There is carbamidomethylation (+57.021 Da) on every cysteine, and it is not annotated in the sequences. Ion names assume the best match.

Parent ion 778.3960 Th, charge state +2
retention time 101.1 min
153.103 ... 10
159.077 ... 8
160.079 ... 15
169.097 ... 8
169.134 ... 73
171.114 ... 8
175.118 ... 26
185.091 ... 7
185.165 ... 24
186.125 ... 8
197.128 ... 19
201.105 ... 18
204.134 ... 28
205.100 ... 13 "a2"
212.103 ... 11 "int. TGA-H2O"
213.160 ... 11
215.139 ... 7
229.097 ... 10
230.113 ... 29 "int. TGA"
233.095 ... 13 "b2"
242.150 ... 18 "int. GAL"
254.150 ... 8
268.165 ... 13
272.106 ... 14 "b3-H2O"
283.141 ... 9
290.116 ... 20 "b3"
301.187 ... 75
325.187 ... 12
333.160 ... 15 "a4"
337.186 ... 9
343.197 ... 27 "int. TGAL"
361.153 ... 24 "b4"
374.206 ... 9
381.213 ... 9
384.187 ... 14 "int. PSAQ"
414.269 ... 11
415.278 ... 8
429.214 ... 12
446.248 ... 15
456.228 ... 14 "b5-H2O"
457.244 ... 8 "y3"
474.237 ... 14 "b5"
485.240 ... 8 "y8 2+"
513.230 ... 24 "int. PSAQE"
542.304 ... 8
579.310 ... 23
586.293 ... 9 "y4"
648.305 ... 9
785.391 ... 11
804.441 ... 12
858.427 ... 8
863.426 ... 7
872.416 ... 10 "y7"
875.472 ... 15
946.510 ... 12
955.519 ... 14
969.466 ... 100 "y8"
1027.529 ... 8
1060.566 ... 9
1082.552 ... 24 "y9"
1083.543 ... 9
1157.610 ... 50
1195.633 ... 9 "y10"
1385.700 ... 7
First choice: MTGALLPSAQEYFK
Probability: 99%
Close rivals: -
Modifications: none
Calculated mass: 1554.7752 Da
Intensity explained: 38%
From protein: Aspartate carbamoyltransferase catalytic subunit (pyrB, Q1LJR3)
Taxon: Cupriavidus metallidurans
Likely interfering peptide: VAPMPNAAQMVASIR (2+), giving b2 171.11, y1 175.12, b3 268.17, y7 804.44, y8 875.47, y9 946.51, y11 1157.61, y13 1385.70

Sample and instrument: Sample: Cupriavidus metallidurans CH34. Protein cleavage by trypsin. Spectra were recorded on Orbitrap Exploris 480 using HCD fragmentation.